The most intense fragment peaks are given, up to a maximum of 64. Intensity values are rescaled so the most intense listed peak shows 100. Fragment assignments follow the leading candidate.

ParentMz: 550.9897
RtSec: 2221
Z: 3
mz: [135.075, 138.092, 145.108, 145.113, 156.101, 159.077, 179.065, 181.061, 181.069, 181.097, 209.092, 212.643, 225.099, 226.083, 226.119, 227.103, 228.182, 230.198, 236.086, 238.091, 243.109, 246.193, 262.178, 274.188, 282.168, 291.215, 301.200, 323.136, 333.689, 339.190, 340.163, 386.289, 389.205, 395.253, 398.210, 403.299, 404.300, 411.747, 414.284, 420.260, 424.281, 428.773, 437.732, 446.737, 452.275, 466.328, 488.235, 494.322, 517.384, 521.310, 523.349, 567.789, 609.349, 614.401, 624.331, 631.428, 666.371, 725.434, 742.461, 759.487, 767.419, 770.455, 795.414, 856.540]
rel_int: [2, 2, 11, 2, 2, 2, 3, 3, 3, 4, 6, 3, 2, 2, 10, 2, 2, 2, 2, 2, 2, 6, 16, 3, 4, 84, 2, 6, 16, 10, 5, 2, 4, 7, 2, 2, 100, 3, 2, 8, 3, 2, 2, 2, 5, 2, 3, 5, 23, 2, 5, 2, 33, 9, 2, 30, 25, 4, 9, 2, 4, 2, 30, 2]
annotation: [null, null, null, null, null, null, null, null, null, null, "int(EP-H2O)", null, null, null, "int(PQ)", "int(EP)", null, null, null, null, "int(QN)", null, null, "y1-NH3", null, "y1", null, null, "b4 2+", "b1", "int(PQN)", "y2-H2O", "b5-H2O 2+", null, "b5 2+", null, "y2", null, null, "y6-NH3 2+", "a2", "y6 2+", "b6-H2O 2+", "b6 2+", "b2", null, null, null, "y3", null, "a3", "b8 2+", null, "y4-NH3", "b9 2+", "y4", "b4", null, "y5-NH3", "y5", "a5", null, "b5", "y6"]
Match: [iTRAQ4plex]-H[Carbamidomethyl]LVDEPQNLIK[iTRAQ4plex]
Match confidence: 25%
Next best: [iTRAQ4plex]-HLVD[Carbamidomethyl]EPQNLIK[iTRAQ4plex], 15%
These differ only in where the modification sits.

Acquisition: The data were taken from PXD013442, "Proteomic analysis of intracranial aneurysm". This one is from Homo sapiens. Recorded for this sample: material: brain vessel tissue; groups in itraq mix: control and three intracranial aneurysm subgroups (pooled). Peptides were produced with trypsin as the protease. MS2 spectra: HCD, acquired on LTQ Orbitrap.